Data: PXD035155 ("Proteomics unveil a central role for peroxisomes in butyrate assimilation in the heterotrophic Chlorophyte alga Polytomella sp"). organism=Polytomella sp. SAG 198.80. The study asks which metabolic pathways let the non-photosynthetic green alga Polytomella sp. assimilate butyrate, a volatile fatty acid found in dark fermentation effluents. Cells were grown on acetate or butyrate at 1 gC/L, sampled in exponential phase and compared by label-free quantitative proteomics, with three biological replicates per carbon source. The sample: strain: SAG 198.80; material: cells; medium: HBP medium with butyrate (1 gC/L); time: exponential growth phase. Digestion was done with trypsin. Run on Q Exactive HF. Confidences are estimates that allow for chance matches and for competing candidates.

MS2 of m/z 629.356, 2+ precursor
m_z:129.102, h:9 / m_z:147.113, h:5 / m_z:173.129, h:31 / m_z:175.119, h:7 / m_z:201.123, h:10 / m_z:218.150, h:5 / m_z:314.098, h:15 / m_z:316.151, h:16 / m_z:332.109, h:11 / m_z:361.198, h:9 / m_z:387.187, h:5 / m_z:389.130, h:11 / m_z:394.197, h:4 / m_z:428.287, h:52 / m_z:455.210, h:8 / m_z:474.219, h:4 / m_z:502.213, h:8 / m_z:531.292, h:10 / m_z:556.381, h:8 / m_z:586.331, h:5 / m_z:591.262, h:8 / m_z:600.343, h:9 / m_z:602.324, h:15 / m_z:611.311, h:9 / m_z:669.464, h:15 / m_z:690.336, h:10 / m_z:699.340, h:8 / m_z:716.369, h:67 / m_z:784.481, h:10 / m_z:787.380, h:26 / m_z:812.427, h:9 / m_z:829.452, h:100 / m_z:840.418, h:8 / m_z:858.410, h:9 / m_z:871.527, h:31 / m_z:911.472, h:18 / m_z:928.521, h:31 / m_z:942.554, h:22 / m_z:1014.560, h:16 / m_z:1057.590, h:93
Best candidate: SIDASDLKPLAK, 0.99
Modifications: none
Share of listed intensity explained: 42%
Bond coverage: 9 of 11
Source protein: Hyaluronan/mRNA-binding protein domain-containing protein (PPAR00522_LOCUS22062, A0A7S0YTW5)
Measured neutral mass: 1256.697 Da
Order not fixed by the main ion series: S1-I2, P9-L10
Identified fragments:
129.102	y1-H2O
147.113	y1
173.129	a2
201.123	b2
218.150	y2
316.151	b3
387.187	b4
389.130	int(DASD)
428.287	y4
474.219	b5
556.381	y5
669.464	y6
871.527	y8
942.554	y9
1057.590	y10